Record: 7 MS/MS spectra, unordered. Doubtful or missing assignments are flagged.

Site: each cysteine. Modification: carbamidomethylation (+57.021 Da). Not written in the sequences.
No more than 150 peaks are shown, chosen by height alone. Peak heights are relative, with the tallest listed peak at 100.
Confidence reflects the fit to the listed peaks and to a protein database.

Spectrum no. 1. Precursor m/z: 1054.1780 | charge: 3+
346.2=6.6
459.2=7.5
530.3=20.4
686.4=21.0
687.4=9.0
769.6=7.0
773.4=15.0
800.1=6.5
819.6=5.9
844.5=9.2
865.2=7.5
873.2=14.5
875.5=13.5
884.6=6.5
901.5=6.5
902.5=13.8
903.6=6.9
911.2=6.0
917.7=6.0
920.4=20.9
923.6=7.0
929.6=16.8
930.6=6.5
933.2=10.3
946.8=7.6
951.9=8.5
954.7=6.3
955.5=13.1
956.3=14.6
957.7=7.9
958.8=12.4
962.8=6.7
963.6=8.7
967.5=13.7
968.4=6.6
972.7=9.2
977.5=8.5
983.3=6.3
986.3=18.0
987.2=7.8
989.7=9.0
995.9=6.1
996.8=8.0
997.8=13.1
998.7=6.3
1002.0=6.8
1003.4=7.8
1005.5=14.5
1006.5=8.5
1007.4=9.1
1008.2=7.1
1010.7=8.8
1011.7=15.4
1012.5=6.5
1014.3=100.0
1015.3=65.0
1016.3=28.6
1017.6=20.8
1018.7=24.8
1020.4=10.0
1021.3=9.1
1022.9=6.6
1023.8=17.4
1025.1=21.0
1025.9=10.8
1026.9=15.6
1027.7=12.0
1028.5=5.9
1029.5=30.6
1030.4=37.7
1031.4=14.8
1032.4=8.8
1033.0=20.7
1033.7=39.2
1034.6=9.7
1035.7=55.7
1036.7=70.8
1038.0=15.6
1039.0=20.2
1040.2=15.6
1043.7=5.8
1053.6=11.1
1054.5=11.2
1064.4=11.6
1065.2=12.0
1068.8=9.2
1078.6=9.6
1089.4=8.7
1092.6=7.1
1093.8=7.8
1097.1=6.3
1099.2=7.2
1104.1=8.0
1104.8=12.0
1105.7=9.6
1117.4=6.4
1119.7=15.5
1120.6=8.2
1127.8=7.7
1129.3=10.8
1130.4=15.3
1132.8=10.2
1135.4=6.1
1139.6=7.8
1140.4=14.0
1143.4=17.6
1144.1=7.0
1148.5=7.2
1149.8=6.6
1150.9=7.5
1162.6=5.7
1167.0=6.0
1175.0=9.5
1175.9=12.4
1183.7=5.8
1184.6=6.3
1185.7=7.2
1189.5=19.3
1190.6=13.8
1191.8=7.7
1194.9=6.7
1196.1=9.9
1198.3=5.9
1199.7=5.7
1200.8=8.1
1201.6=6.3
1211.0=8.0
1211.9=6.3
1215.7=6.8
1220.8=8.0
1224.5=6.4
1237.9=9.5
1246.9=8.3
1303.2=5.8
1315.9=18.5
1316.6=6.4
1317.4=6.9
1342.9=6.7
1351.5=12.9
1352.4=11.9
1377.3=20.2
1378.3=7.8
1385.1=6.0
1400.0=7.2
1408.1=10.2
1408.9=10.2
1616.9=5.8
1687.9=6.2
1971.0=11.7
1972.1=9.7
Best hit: TQLSGGNGWIDAEESAAGLIGVMESGVALNGR at M+1
Certainty: 85%
Could also be: none of these [15%]
Explained intensity: 26%
Marked peaks: 346.2 is y3+, 459.2 is y4+, 530.3 is y5+, 686.4 is y7+, 773.4 is y8+, 902.5 is y9+, 1033.7 is y10+, 1132.8 is y11+, 1189.5 is y12+, 1130.4 is y23++, 901.5 is b9+, 1616.9 is b16+, 1687.9 is b17+, 844.5 is b17++, 873.2 is b18++, 929.6 is b19++, 1971.0 is b20+, 1237.9 is b25++, 1315.9 is b27++, 1351.5 is b28++, 1408.1 is b29++, 920.4 is b19-H2O++, 1005.5 is b21-H2O++, 1014.3 is b21++ or b10+, 687.4 is y7+ isotope, 903.6 is y9+ isotope, 1034.6 is y10+ isotope, 1190.6 is y12+ isotope, 1972.1 is b20+ isotope

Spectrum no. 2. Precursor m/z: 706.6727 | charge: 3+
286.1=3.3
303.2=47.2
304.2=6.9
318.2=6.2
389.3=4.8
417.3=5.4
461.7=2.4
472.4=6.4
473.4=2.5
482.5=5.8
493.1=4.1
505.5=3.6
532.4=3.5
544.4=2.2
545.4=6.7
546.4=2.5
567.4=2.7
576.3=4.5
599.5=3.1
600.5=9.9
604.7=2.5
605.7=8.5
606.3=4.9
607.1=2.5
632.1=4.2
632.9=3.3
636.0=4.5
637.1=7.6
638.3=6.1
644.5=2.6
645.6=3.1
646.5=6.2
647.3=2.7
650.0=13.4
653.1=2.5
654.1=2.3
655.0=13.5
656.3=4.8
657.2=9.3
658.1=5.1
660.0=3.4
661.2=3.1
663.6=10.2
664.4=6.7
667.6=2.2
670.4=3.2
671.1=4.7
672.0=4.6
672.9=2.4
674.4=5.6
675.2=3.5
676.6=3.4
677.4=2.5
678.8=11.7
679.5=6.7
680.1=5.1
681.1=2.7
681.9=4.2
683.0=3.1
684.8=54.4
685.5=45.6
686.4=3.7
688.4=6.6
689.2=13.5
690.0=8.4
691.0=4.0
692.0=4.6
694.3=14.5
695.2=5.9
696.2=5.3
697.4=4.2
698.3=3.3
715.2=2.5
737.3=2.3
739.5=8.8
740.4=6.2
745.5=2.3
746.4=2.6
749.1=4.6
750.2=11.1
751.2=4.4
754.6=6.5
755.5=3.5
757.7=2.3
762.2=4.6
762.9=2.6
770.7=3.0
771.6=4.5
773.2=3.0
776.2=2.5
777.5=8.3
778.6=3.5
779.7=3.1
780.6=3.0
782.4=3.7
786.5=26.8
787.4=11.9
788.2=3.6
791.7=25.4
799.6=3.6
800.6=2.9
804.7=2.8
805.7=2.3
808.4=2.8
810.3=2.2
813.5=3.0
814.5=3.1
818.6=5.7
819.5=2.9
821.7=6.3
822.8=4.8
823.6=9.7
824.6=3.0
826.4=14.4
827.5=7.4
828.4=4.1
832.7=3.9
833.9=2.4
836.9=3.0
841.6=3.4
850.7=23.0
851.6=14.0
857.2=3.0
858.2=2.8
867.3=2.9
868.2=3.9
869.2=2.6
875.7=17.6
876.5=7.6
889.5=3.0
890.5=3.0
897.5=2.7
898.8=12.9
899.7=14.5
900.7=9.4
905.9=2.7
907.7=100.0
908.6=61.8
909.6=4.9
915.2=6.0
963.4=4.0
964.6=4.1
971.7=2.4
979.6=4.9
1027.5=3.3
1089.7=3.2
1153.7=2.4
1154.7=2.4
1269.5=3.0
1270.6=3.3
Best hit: FGIVKGTM[Oxidation]TTTHSYTGDQR at M+2
Certainty: 99%
Explained intensity: 32%
Marked peaks: 303.2 is y2+, 576.3 is y5+, 739.5 is y6+, 826.4 is y7+, 963.4 is y8+, 786.5 is y14++, 600.5 is y16+++, 657.2 is y18+++, 318.2 is b3+, 545.4 is b5+, 1153.7 is b11+, 689.2 is b13++, 907.7 is b17++, 605.7 is b17+++, 777.5 is y14-H2O++, 685.5 is b7-H2O+, 850.7 is y15++ or b8+, 546.4 is b5+ isotope, 686.4 is b7-H2O+ isotope, 827.5 is y7+ isotope

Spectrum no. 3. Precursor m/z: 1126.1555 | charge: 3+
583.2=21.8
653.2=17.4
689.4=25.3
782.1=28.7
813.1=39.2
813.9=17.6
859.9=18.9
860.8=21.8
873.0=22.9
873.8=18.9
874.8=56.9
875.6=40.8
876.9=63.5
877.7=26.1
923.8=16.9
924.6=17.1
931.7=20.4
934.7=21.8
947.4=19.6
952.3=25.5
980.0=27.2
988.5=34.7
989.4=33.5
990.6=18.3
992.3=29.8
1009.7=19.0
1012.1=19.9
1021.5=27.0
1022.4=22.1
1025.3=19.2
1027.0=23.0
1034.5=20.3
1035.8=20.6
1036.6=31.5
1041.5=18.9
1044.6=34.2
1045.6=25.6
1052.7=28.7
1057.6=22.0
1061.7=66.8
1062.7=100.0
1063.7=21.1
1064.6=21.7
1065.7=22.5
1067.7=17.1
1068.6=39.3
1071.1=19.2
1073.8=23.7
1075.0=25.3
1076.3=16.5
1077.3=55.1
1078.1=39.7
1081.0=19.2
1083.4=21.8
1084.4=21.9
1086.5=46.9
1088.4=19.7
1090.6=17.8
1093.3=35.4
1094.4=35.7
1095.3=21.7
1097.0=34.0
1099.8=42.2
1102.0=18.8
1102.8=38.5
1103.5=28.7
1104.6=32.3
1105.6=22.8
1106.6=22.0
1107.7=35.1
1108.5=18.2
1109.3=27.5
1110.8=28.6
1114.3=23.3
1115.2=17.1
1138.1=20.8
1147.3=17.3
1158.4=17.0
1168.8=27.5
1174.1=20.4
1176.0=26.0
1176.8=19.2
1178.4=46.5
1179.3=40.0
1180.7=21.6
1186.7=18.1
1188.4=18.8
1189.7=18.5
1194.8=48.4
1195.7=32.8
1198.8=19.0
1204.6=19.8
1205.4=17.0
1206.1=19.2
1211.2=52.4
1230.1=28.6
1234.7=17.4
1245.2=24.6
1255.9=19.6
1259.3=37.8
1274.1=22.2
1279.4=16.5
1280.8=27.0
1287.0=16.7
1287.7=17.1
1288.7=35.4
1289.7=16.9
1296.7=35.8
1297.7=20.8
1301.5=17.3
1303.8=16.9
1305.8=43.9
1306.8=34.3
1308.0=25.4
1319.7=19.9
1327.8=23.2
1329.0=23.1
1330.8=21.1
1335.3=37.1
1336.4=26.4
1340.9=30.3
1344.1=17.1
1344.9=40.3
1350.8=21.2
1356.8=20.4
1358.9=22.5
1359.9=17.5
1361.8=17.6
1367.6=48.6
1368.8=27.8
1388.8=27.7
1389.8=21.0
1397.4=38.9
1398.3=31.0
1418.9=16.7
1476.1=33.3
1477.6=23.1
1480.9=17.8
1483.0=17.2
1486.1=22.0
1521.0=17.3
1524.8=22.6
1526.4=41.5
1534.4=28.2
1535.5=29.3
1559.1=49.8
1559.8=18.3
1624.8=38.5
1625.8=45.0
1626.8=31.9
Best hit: ATHTGDHWDHSLNGENWEGKDGAGNPWVCK at M+1
Certainty: 60%
Could also be: ATHTGDHWDHSLN[Deamidated]GENWEGKDGAGNPWVCK [40%]
Marked peaks (top candidate): 689.4 is y5+, 988.5 is y9+, 1103.5 is y10+, 1288.7 is y12+, 1009.7 is y18++, 1178.4 is y21++, 1397.4 is y24++, 1068.6 is y28+++, 583.2 is b6+, 1021.5 is b9+, 1158.4 is b10+, 980.0 is b17++, 1044.6 is b18++, 1194.8 is b21++, 1344.1 is b25++, 1077.3 is b29+++, 1022.4 is b9+ isotope, 1289.7 is y12+ isotope

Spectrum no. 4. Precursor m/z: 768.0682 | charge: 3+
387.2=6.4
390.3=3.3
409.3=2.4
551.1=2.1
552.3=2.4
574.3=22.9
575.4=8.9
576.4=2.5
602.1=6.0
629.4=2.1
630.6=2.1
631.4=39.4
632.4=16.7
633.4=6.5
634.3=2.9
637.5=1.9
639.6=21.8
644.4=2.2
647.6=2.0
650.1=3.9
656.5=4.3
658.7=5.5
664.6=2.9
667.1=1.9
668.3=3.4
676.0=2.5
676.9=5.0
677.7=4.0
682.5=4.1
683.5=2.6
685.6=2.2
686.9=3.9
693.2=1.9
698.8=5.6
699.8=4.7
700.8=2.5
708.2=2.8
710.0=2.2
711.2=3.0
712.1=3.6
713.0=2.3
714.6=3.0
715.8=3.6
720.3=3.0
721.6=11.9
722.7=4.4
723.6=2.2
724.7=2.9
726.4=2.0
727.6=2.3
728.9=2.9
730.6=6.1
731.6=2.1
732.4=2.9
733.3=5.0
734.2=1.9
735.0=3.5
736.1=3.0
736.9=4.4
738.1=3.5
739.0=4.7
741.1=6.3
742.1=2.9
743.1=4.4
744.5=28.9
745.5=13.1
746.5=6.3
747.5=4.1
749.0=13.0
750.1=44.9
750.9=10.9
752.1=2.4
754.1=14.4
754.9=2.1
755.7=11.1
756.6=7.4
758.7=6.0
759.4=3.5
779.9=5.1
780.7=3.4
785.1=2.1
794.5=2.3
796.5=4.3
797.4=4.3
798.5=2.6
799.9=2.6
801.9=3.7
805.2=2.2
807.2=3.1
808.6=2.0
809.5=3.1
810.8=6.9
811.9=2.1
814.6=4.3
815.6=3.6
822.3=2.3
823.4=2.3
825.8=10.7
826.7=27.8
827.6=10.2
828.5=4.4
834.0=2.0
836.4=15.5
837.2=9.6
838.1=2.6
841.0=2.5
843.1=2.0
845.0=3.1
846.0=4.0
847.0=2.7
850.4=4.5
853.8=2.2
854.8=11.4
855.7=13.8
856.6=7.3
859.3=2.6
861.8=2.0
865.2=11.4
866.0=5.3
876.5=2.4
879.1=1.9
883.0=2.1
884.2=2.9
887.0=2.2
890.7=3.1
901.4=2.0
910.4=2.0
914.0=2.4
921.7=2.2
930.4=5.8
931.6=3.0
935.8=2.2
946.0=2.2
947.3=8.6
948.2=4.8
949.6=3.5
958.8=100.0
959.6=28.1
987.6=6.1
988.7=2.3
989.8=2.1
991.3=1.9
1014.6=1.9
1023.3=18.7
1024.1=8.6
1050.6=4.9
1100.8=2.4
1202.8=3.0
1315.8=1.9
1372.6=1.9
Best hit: TGVEPQAIGDIVIGSVLGPSSQR with a sodium ion in place of a proton (+21.982 Da) (unlocalised)
Certainty: 90%
Marked peaks: 390.3 is y3+, 574.3 is y5+, 631.4 is y6+, 744.5 is y7+, 987.6 is y10+, 754.1 is y15++, 958.8 is y19++, 1023.3 is y20++, 387.2 is b4+, 796.5 is b8+, 1315.8 is b13+, 865.2 is b18++, 721.6 is b15-H2O++, 836.4 is b17++ or b9-NH3+, 575.4 is y5+ isotope, 632.4 is y6+ isotope, 745.5 is y7+ isotope, 988.7 is y10+ isotope

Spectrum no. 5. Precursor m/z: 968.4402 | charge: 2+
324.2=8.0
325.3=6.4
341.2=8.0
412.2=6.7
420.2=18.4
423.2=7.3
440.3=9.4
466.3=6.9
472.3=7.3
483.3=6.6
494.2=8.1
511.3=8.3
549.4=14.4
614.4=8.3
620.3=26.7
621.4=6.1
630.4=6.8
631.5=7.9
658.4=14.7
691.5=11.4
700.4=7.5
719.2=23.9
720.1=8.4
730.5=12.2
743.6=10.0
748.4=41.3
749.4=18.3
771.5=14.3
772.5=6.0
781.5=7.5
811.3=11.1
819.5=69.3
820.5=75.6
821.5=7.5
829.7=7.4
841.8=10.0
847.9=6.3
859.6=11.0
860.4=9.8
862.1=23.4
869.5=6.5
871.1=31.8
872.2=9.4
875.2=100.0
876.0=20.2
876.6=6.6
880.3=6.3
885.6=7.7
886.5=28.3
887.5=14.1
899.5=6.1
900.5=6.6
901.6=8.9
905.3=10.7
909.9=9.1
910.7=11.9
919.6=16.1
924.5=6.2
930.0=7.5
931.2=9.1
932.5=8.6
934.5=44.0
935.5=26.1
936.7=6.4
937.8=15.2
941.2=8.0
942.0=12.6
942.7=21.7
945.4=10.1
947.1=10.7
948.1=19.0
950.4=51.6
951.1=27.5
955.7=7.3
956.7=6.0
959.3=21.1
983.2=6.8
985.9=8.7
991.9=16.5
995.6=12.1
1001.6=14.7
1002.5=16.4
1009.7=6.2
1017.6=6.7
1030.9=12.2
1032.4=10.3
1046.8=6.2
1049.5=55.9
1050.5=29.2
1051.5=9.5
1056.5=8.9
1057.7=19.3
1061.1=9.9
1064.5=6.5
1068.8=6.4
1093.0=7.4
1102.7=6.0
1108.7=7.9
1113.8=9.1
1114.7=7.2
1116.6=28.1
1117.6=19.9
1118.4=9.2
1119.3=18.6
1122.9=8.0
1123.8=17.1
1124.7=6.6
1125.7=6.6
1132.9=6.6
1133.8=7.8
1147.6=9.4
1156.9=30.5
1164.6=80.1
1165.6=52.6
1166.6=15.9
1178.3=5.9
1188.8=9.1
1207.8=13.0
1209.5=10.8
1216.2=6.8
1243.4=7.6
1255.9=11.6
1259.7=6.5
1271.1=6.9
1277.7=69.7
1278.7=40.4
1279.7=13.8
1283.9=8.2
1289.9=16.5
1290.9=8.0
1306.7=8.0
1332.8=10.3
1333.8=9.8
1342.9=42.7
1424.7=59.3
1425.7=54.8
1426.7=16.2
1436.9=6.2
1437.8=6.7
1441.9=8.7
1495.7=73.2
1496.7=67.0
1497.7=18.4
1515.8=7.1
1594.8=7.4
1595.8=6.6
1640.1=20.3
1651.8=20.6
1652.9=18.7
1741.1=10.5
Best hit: WPGVAFLDDDAGAAESSAR at M+1
Certainty: 99%
Explained intensity: 50%
Marked peaks: 420.2 is y4+, 549.4 is y5+, 620.3 is y6+, 691.5 is y7+, 748.4 is y8+, 819.5 is y9+, 934.5 is y10+, 1049.5 is y11+, 1164.6 is y12+, 1277.7 is y13+, 1424.7 is y14+, 1495.7 is y15+, 1594.8 is y16+, 1651.8 is y17+, 875.2 is y18++, 341.2 is b3+, 440.3 is b4+, 511.3 is b5+, 658.4 is b6+, 771.5 is b7+, 886.5 is b8+, 1001.6 is b9+, 1116.6 is b10+, 1515.8 is b15+, 1259.7 is y13-H2O+, 423.2 is b4-NH3+, 869.5 is b8-NH3+, 412.2 is a4+, 483.3 is a5+, 630.4 is a6+, 743.6 is a7+, 959.3 is parent-H2O++, 621.4 is y6+ isotope, 749.4 is y8+ isotope, 772.5 is b7+ isotope, 887.5 is b8+ isotope, 935.5 is y10+ isotope, 1050.5 is y11+ isotope, 1117.6 is b10+ isotope, 1165.6 is y12+ isotope, 1278.7 is y13+ isotope, 1425.7 is y14+ isotope, 1496.7 is y15+ isotope, 1595.8 is y16+ isotope, 1652.9 is y17+ isotope

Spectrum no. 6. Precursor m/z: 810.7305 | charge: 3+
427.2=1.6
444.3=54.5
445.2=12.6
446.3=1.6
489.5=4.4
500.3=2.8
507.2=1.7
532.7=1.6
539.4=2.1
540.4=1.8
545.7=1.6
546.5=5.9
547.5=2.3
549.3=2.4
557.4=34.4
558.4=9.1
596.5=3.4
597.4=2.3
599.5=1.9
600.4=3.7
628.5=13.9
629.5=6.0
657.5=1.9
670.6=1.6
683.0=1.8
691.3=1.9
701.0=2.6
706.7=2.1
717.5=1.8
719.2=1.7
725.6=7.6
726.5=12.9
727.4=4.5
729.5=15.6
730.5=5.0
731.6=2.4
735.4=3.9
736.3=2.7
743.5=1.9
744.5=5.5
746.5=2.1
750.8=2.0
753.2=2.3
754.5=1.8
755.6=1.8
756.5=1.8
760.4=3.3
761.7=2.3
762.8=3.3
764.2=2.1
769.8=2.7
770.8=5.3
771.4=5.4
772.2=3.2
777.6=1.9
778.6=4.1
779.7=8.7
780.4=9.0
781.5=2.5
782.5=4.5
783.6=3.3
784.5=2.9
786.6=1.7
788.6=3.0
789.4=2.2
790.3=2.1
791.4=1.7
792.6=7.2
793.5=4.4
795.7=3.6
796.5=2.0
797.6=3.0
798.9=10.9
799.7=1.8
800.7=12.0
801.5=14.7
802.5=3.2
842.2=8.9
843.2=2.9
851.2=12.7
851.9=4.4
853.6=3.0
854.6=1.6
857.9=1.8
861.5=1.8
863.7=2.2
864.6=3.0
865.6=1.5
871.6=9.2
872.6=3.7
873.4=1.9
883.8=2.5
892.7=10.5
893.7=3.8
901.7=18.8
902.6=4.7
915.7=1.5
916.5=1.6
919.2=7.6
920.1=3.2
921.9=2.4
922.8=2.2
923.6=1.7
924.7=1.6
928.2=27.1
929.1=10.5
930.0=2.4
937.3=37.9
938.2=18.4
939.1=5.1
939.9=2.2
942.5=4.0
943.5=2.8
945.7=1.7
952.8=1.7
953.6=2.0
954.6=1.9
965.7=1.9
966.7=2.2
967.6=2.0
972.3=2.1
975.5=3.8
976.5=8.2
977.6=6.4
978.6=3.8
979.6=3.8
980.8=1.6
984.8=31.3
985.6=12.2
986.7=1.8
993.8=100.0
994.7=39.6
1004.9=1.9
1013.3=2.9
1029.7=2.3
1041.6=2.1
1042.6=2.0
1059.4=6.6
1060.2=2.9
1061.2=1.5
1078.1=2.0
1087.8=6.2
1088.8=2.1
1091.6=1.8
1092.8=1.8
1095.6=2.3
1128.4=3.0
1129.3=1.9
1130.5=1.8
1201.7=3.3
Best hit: KATQAPEDAEGGTGSSAAATALPATR at M+1
Certainty: 98%
Explained intensity: 50%
Marked peaks: 444.3 is y4+, 557.4 is y5+, 628.5 is y6+, 729.5 is y7+, 800.7 is y8+, 871.6 is y9+, 1029.7 is y11+, 500.3 is b5+, 726.5 is b7+, 1041.6 is b10+, 851.2 is b19++, 901.7 is b20++, 937.3 is b21++, 993.8 is b22++, 539.4 is y5-H2O+, 853.6 is y9-H2O+, 842.2 is b19-H2O++, 892.7 is b20-H2O++, 928.2 is b21-H2O++, 984.8 is b22-H2O++, 445.2 is y4+ isotope, 558.4 is y5+ isotope, 629.5 is y6+ isotope, 727.4 is b7+ isotope, 730.5 is y7+ isotope, 854.6 is y9-H2O+ isotope, 872.6 is y9+ isotope

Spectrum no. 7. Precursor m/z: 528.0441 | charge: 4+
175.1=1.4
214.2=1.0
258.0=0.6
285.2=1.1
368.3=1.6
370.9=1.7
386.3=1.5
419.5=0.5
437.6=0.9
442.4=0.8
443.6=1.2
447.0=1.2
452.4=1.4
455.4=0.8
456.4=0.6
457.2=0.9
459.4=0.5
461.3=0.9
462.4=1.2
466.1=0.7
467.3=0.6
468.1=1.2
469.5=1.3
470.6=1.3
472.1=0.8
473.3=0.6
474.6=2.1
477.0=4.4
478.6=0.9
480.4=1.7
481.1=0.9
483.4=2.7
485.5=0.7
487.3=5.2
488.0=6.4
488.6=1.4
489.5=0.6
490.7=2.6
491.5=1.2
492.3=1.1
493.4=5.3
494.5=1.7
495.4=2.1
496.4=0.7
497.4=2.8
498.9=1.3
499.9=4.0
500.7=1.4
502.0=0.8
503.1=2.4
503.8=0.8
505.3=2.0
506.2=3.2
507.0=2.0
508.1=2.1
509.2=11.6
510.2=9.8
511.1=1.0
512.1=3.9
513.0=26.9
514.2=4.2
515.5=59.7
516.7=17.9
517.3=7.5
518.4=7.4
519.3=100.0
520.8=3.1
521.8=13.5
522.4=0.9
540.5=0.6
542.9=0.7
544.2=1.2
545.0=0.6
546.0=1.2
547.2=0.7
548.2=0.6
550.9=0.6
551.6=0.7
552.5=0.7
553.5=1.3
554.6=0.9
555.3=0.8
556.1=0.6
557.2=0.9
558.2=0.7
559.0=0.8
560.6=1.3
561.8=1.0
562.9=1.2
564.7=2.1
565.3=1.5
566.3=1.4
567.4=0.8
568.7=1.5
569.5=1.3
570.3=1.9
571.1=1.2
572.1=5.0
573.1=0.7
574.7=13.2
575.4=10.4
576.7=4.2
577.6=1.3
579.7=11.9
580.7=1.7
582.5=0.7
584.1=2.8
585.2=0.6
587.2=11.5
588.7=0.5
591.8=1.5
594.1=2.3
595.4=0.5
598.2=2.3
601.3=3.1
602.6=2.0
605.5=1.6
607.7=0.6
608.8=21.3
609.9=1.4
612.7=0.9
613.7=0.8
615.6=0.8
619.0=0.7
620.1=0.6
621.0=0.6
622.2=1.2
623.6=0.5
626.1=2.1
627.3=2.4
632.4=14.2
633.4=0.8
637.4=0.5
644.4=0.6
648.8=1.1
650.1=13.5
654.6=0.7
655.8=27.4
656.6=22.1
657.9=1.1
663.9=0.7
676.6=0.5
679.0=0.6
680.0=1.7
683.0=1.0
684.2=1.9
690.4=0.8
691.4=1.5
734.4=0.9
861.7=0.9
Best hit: no reliable match

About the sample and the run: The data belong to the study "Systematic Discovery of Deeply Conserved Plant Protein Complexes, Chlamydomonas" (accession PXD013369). Sample: Chlamydomonas reinhardtii. Experimental condition: run type: fraction series; strain: UTEX 2337 (cell wall-less); material: whole cells; extract: nuclear extract (CelLytic PN kit); method: size exclusion fractionation (BioSep-SEC-s4000), Orbitrap Fusion; fraction: 34. Protease for the digest: trypsin. MS2 resolution: low (0.5 m/z tolerance).